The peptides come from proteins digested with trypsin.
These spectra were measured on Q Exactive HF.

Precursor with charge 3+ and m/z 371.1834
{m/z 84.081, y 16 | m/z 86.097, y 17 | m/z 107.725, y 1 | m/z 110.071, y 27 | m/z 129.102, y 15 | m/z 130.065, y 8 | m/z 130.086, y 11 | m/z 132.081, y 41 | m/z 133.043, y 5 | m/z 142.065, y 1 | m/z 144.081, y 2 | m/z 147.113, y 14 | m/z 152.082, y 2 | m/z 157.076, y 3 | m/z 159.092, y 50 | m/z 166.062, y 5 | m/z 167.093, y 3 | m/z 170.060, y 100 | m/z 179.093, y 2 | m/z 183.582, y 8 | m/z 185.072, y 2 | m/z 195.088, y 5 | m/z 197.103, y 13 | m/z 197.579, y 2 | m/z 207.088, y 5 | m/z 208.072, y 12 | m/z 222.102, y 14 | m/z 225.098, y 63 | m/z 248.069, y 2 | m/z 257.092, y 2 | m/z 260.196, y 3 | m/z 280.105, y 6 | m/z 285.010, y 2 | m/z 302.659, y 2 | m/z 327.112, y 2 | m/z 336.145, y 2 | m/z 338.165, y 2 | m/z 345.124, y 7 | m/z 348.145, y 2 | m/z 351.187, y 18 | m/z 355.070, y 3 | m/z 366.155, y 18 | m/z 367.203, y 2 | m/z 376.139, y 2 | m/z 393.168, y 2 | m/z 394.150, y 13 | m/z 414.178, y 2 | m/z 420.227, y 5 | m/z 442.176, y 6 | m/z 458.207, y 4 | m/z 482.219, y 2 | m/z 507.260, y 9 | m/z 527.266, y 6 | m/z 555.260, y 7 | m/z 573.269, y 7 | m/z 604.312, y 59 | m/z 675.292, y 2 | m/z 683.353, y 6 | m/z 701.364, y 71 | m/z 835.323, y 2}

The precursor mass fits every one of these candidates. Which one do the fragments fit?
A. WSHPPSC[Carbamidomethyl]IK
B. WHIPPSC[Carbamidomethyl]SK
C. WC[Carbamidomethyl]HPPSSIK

The peptide is WSHPPSC[Carbamidomethyl]IK (A). Series b and y, matched ions: 8 for A, 2 for B and 2 for C.

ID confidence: secure
Peak identities:
- 84.081: immonium K-NH3
- 86.097: immonium L/I
- 110.071: immonium H
- 129.102: y1-H2O
- 130.086: y1-NH3
- 133.043: immonium C(cam)
- 147.113: y1
- 159.092: immonium W
- 197.103: SH-CO internal
- 207.088: SH-H2O internal
- 225.098: SH internal
- 248.069: SC[Carbamidomethyl] internal
- 260.196: y2
- 302.659: y5++
- 327.112: PSC[Carbamidomethyl]-H2O internal
- 345.124: PSC[Carbamidomethyl] internal
- 351.187: y6++
- 393.168: b3-H2O
- 420.227: y3
- 442.176: PPSC[Carbamidomethyl] internal
- 458.207: PSC[Carbamidomethyl]I internal
- 507.260: y4
- 555.260: PPSC[Carbamidomethyl]I internal
- 604.312: y5
- 683.353: y6-H2O
- 701.364: y6